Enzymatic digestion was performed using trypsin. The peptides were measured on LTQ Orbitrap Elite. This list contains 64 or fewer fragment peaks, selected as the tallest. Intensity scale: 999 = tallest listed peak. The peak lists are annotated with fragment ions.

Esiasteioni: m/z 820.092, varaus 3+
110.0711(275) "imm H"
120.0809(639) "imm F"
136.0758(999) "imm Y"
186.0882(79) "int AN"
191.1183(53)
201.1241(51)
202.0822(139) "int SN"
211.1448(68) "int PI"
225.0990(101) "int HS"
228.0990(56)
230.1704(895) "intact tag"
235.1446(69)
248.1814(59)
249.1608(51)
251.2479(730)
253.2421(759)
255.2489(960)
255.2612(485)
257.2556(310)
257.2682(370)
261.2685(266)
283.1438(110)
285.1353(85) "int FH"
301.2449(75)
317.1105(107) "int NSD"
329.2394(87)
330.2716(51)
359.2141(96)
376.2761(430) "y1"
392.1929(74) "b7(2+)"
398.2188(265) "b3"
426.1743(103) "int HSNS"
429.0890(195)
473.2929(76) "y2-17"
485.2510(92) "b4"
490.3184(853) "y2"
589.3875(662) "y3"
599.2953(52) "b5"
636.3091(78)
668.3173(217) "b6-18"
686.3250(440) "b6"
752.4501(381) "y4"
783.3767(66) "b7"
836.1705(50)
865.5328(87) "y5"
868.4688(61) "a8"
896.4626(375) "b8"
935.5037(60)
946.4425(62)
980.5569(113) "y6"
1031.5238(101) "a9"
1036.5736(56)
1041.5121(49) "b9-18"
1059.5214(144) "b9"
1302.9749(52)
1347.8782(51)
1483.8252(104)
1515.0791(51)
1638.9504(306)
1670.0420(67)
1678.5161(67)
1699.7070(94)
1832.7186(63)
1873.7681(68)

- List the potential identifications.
  IFHSNSPIYFANSDLYVNK[TMT6plex]
Probability correct: 0.99
Alternative assignments: none

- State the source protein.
  Solute carrier family 26 member 5 (A0A3Q2G8W5), residues 547 to 565.